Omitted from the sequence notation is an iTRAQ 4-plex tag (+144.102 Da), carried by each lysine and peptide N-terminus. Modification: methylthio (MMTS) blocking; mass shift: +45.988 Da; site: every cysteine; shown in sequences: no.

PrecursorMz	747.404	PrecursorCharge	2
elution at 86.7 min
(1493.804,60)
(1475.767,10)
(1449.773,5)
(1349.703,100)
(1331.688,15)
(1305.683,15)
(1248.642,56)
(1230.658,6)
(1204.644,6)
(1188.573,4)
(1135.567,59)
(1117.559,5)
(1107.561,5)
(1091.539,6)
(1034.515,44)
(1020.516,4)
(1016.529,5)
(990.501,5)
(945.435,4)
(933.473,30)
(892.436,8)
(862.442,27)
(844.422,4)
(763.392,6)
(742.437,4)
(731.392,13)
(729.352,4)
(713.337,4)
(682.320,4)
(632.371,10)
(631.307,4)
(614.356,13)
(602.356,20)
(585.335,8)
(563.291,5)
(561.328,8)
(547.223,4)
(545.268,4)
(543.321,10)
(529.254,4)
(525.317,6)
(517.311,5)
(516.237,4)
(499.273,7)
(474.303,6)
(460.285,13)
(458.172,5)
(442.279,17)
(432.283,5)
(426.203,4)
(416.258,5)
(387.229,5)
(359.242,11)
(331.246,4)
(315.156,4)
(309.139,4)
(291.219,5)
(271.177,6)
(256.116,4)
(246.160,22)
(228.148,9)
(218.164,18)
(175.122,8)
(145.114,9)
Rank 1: TLTTAMEQSVIR - very strong, 99%
PTMs: only the fixed ones | Elemental formula: C60[13C]3H112N17[15N]O21S | Calculated monoisotopic mass: 1492.8041 Da | Bond coverage: 10 of 11 | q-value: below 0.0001 | Protein: Octanoyltransferase (lipB, A0A2W1KE34) | Taxon: Acidithiobacillus ferrooxidans | Neutral mass: 1492.793 Da
What each peak is:
175.122 → y1
218.164 → a1
246.160 → b1
271.177 → y2-NH3
331.246 → a2
359.242 → b2
432.283 → a3
442.279 → b3-H2O
460.285 → b3
474.303 → y4
543.321 → b4-H2O
561.328 → b4
585.335 → y5-NH3
602.356 → y5
614.356 → b5-H2O
632.371 → b5
731.392 → y6
844.422 → y7-H2O
862.442 → y7
892.436 → b7
933.473 → y8
1016.529 → y9-H2O
1020.516 → b8
1034.515 → y9
1107.561 → b9
1117.559 → y10-H2O
1135.567 → y10
1230.658 → y11-H2O
1248.642 → y11
1493.804 → parent

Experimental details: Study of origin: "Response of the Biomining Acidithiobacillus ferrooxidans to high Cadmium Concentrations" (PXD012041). The sample originates from Acidithiobacillus ferrooxidans ATCC 53993. Sample details: strain: ATCC 53993; material: cells; itraq mix: control (114), adapted to 100 mM CdSO4 (115), 60 min shock in 75 mM CdSO4 (116). Protease used: trypsin. MS used: TripleTOF 5600.